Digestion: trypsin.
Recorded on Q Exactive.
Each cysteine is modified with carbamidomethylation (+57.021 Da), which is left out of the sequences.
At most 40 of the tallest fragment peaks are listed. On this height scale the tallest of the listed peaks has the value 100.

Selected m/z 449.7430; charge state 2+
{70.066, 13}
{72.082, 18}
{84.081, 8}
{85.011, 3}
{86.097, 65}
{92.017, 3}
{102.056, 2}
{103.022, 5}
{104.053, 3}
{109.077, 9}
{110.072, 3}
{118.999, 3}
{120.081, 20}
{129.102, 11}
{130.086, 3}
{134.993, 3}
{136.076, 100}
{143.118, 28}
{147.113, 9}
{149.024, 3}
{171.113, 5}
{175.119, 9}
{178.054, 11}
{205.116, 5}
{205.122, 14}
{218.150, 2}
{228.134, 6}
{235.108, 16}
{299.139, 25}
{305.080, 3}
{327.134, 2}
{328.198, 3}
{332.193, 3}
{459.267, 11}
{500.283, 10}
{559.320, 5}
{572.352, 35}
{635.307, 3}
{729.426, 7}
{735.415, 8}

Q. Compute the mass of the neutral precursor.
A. Computed: 897.471 Da. Method: (m/z − 1.00728) × 2.

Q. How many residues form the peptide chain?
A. Number of residues: 7.

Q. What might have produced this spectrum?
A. YYLNGLR
Match confidence: highly likely, 95%
Runners-up: none

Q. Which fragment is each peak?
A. y1 175.119 | y4 459.267 | y5 572.352 | y6 735.415 | b2 327.134 | y3-NH3 328.198 | a2 299.139 | int GL-CO 143.118 | int GL 171.113 | int LN 228.134 | immonium L/I 86.097 | immonium Y 136.076

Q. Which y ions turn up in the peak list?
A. y1, y4, y5 and y6.